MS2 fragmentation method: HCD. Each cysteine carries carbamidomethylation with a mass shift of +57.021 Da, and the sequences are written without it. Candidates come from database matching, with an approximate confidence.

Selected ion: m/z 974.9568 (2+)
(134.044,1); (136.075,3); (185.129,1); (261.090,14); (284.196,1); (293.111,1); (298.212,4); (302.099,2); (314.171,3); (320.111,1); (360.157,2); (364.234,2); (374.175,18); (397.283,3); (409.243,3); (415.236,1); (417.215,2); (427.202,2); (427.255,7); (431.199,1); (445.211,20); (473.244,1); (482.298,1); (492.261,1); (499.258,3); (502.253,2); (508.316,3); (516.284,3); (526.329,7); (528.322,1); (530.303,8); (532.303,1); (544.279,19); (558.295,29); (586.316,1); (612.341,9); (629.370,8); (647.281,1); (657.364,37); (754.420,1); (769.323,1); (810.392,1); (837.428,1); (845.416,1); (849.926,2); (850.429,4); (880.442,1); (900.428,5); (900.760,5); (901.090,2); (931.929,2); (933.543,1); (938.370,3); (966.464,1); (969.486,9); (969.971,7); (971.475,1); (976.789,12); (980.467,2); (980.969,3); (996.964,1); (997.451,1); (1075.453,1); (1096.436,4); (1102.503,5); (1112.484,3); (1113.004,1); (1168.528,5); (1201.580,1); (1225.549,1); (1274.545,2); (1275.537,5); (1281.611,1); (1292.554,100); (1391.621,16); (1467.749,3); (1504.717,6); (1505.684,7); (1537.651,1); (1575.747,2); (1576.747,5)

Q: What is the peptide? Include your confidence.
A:
1. MELALVPVSAHGNFYEGD | 99%

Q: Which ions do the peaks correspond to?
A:
y12: 1292.554
b6: 657.364
b5: 558.295
b4: 445.211
b3: 374.175
y13: 1391.621
b2: 261.090
a6: 629.370
a5: 530.303
internal ELAL: 427.255
y14: 1504.717
y12-17: 1275.537
y17-18^2: 900.428
internal LAL: 298.212
y10: 1096.436
internal ELA: 314.171
y8: 938.370
internal LALV: 397.283
imm(Y): 136.075
y12-18: 1274.545
a4: 417.215
b4-18: 427.202
y3-18: 302.099
y15: 1575.747
internal LA: 185.129
internal PVSAH: 492.261
internal YE: 293.111
y1: 134.044
b7: 754.420
internal ALV: 284.196
y3: 320.111

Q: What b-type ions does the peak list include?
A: b2, b3, b4, b5, b6 and b7.